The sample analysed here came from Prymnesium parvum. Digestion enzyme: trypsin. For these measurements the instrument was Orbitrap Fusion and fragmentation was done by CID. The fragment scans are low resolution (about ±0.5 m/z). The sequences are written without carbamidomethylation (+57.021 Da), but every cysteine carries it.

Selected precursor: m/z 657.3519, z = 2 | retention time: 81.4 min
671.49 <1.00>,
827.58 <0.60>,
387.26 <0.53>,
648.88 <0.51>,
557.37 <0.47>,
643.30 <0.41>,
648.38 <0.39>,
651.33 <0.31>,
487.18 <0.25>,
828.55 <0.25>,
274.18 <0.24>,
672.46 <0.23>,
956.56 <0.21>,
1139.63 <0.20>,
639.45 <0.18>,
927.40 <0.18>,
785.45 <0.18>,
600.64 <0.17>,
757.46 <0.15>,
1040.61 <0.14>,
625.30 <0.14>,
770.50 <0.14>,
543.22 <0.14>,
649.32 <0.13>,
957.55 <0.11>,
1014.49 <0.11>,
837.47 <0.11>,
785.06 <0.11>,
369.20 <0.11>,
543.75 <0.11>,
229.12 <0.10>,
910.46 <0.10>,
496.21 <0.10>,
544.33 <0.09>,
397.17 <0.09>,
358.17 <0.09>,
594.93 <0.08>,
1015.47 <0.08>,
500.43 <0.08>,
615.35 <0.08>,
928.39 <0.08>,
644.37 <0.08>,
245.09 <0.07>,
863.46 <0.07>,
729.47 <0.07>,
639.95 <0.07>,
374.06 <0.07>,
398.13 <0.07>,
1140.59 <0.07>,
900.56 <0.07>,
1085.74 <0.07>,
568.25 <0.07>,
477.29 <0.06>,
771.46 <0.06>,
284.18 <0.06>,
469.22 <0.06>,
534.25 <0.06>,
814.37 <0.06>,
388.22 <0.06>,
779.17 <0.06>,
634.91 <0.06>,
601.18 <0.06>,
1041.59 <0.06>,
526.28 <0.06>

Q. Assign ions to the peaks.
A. y2 (274.18), y3 (387.26), y4 (500.43), y5 (557.37), y6 (671.49), y7 (770.50), y8 (827.58), y9 (956.56), y10 (1085.74), y10^2 (543.22), b2 (229.12), b3 (358.17), b4 (487.18), b6 (643.30), b7 (757.46), b8 (814.37), b9 (927.40), b10 (1040.61), b11 (1139.63), y3-18 (369.20), y10-18^2 (534.25), b4-18 (469.22), b5-18 (526.28), b6-18 (625.30), b9-17 (910.46), a6 (615.35), precursor-18^2 (648.38), y3+i (388.22), b6+i (644.37), y6+i (672.46), y7+i (771.46), y8+i (828.55), b9+i (928.39), y9+i (957.55), b10+i (1041.59), b11+i (1140.59)

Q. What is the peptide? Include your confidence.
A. LDEEGVNGLLVR
Match confidence: 99%

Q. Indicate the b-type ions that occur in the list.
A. b2, b3, b4, b6, b7, b8, b9, b10 and b11.

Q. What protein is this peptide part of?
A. Protein kinase domain-containing protein (AB1Y20_018408, A0AB34JNB5), residues 370 to 381.

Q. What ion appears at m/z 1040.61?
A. What appears at m/z 1040.61 is b10, namely the first 10 residues (LDEEGVNGLL), charge 1+.